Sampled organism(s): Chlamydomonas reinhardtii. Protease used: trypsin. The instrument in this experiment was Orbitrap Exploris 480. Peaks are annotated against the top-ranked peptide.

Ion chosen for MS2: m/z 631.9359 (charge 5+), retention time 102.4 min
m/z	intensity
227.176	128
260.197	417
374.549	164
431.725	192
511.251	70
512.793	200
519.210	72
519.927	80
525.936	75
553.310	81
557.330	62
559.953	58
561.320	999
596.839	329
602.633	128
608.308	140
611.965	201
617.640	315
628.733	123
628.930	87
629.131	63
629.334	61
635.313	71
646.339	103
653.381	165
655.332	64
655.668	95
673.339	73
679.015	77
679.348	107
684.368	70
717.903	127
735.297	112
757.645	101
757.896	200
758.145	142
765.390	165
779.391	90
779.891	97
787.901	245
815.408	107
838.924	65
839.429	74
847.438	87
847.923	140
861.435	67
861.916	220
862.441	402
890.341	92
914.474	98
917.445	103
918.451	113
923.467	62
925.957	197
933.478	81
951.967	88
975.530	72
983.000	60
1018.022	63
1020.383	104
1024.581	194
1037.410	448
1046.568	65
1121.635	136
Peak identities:
227.176: internal LI
260.197: y2
374.549: y10^3+
511.251: b5-17
512.793: y9^2+
557.330: y5
561.320: y10^2+
596.839: y11^2+
602.633: y16^3+
653.381: y12^2+
684.368: b7
717.903: y13^2+
779.391: b15-17^2+
779.891: b15-17^2+ isotope
787.901: b15^2+
815.408: b8
861.435: b16^2+
914.474: b9
917.445: b17-17^2+
925.957: b17^2+
951.967: y17^2+
1018.022: b19^2+
1024.581: y9
1121.635: y10
Top hit: KGDLNVGMVLILPEGFELAPPDRVPAEIK plus a calcium ion in place of two protons (+37.947 Da), site not determined
Confidence: possible
Alternatives: none close